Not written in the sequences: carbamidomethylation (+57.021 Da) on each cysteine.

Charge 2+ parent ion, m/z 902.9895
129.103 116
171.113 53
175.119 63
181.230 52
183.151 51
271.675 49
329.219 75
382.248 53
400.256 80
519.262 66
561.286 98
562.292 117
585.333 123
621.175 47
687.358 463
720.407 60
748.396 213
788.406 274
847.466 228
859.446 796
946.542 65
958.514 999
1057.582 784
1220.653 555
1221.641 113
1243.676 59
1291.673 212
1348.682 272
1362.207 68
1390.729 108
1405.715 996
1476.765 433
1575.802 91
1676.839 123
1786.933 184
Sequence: KTVAGGAYVVATPAAAAMR, confident
Mods: none
Formula: C79H133N23O23S
Calculated mass: 1803.9665 Da
Protein: 60S ribosomal protein L43 (BJF96_g9967, A0A2J8BPJ5)
Residues: 62-80
Organism: Verticillium dahliae
Neutral mass: 1803.964 Da
Order taken from the database: K1-T2, P13-A14, A15-M18
Identified fragments:
y1: 175.119
y5: 519.262
y7: 687.358
y8: 788.406
y9: 859.446
y10: 958.514
y11: 1057.582
y12: 1220.653
y13: 1291.673
y14: 1348.682
y15: 1405.715
y16: 1476.765
y17: 1575.802
b3: 329.219
b4: 400.256
b7: 585.333
b8: 748.396
b9: 847.466
b10: 946.542
b4-H2O: 382.248
a8: 720.407
internal VA: 171.113

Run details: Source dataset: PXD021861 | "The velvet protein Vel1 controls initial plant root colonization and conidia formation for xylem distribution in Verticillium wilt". organism=Verticillium dahliae JR2. The sample: strain: JR2; material: mycelium; medium: potato dextrose medium; time: 72 h growth; extract: GFP-Trap affinity pull-down. The peptides result from digestion with trypsin. MS instrument: Q Exactive HF. Processing: isotope clusters collapsed and converted to charge 1; other peaks left as measured.